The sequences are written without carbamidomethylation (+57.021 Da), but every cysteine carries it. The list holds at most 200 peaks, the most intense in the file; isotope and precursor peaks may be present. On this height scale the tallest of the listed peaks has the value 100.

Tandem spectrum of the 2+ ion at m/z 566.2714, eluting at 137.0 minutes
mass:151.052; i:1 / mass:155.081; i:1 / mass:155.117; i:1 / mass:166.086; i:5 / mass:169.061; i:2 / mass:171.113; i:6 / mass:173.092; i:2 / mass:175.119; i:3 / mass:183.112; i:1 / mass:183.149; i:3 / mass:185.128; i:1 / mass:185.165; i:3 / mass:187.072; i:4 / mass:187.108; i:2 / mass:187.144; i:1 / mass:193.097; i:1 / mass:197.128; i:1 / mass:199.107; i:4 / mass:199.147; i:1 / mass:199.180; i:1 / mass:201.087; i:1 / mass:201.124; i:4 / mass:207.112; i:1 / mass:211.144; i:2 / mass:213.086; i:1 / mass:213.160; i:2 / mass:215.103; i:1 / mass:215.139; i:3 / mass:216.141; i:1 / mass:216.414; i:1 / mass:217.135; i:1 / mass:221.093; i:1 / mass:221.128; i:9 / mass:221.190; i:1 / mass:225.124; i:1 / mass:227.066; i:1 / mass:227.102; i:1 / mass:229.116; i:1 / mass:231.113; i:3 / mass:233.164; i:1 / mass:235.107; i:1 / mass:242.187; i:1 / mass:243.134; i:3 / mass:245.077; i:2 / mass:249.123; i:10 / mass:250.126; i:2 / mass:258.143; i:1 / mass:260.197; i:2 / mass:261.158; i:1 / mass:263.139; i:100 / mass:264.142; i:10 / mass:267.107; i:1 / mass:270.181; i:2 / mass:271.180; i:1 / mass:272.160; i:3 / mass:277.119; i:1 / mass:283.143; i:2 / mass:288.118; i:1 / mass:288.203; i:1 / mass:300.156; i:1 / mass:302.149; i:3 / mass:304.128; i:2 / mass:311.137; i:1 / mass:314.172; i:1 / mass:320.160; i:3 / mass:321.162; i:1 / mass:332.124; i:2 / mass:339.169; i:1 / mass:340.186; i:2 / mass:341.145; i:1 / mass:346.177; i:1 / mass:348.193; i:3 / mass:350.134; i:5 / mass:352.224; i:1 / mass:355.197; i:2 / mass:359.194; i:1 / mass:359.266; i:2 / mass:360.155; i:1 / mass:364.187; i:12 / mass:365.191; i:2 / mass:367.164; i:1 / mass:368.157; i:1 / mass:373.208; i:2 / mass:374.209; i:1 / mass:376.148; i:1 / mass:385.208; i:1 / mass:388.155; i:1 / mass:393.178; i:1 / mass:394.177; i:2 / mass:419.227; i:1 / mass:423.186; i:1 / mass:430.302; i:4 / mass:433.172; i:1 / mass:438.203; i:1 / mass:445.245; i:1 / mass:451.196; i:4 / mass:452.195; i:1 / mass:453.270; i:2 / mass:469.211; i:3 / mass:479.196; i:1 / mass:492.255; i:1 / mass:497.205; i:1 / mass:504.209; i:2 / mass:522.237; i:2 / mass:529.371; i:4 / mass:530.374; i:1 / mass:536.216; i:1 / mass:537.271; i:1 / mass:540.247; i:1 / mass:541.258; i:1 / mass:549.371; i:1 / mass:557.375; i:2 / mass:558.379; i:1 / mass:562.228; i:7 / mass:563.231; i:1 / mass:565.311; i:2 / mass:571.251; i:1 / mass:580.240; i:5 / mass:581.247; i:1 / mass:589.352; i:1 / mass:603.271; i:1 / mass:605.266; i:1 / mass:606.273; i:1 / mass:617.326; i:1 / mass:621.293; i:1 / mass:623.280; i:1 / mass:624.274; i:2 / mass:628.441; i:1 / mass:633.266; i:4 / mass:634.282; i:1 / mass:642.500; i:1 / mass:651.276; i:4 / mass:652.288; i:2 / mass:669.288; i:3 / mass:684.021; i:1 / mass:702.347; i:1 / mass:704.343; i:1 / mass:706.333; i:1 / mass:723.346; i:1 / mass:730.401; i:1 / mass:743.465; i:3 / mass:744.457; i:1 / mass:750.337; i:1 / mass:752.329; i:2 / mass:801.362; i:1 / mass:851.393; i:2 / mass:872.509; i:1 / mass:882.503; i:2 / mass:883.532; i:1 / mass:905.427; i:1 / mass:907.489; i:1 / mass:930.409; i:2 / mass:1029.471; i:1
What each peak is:
166.09 y1
263.14 y2
364.19 y3
187.07 b2
350.13 b3
497.21 b4
669.29 b6
346.18 y3-H2O
445.25 y4-H2O
617.33 y6-H2O
169.06 b2-H2O
332.12 b3-H2O
479.20 b4-H2O
580.24 b5-H2O
651.28 b6-H2O
851.39 b8-H2O
469.21 a4
155.08 TA-H2O internal
171.11 AV internal
173.09 TA internal
183.11 VT-H2O internal
193.10 GY-CO internal
199.11 TP internal
201.12 VT internal
221.09 GY internal
221.13 FT-CO internal
231.11 FT-H2O internal
249.12 FT internal
272.16 TAV internal
283.14 YF-CO internal
302.15 FTA-H2O internal
311.14 YF internal
320.16 FTA internal
368.16 GYF internal
373.21 TAVT internal
419.23 FTAV internal
250.13 FT internal iso1
264.14 y2 iso1
321.16 FTA internal iso1
365.19 y3 iso1
374.21 TAVT internal iso1
581.25 b5-H2O iso1
Potential peptides:
1) EGYFTAVTPF (0.99)
Modifications: none | Formula: C55H74N10O16 | Calculated monoisotopic mass: 1130.5284 Da | Error: -0.2 ppm | Taxon: Aquifex aeolicus | Neutral mass: 1130.528 Da | Residues whose order the peaks leave open: E1-G2, T5-A6

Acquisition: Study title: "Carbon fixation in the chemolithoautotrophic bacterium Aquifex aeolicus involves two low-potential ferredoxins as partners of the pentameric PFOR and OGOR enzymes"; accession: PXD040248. Organism: Aquifex aeolicus. Peptides were generated by digestion with trypsin. The instrument in this experiment was Q Exactive; ions were fragmented by HCD.